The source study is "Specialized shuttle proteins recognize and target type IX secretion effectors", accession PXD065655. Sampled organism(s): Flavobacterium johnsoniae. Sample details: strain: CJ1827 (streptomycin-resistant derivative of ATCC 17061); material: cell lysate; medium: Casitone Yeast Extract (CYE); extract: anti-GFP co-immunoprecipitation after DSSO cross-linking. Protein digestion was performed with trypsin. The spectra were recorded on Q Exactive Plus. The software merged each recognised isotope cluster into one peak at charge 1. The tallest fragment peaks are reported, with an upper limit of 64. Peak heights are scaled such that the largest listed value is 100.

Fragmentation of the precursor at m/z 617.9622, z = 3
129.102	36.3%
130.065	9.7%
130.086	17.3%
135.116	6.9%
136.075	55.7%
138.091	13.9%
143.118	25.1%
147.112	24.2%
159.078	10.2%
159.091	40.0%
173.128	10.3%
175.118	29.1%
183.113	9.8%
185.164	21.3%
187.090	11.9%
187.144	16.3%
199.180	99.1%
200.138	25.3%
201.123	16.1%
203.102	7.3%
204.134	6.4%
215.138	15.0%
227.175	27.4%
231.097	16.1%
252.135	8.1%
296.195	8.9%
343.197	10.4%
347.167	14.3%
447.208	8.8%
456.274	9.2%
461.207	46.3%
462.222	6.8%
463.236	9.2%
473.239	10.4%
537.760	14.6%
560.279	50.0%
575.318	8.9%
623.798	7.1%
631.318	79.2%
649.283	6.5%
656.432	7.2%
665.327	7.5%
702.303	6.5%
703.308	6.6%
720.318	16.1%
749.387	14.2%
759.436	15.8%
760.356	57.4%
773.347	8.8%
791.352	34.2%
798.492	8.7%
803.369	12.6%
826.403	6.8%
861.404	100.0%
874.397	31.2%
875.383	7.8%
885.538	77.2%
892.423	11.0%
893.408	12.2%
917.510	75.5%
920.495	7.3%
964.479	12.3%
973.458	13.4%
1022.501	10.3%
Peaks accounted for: nothing assigned
Best candidate: not identified